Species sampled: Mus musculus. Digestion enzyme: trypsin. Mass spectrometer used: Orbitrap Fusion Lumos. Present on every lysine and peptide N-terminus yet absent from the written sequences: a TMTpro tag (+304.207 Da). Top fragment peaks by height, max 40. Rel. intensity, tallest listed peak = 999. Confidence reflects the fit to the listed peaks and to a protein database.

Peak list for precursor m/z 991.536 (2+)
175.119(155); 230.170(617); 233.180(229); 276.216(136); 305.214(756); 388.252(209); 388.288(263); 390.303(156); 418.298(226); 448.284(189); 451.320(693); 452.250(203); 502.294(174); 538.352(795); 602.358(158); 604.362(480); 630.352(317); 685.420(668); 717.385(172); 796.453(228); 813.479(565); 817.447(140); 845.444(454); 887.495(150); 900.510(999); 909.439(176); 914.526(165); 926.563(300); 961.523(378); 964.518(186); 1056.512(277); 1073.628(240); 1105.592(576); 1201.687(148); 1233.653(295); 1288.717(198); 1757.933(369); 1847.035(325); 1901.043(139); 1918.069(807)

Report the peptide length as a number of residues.
11 residues.

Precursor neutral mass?
Neutral mass: 1981.057 Da; formula: (m/z − 1.00728) × 2.

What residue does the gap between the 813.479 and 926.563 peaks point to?
It works out to 113.084, which fits leucine or isoleucine (L/I) (residue mass 113.084).

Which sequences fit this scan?
M[+15.9949]NQSQFIQFSK (99%)

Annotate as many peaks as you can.
305.214 = whole tag | 451.320 = y(1)+ | 452.250 = b(1)+ | 502.294 = b(2)-CH4SO+ | 538.352 = y(2)+ | 630.352 = b(3)-CH4SO+ | 685.420 = y(3)+ | 717.385 = b(4)-CH4SO+ | 796.453 = y(4)-NH3+ | 813.479 = y(4)+ | 845.444 = b(5)-CH4SO+ | 909.439 = b(5)+ | 926.563 = y(5)+ | 1056.512 = b(6)+ | 1073.628 = y(6)+ | 1105.592 = b(7)-CH4SO+ | 1201.687 = y(7)+ | 1233.653 = b(8)-CH4SO+ | 1288.717 = y(8)+

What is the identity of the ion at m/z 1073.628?
The peak at m/z 1073.628 comes from y(6)+, that is, the last 6 residues (FIQFSK), charge 1+.

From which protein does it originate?
TBC1 domain family member 8B (Tbc1d8b, A3KGB4), residues 986 to 996.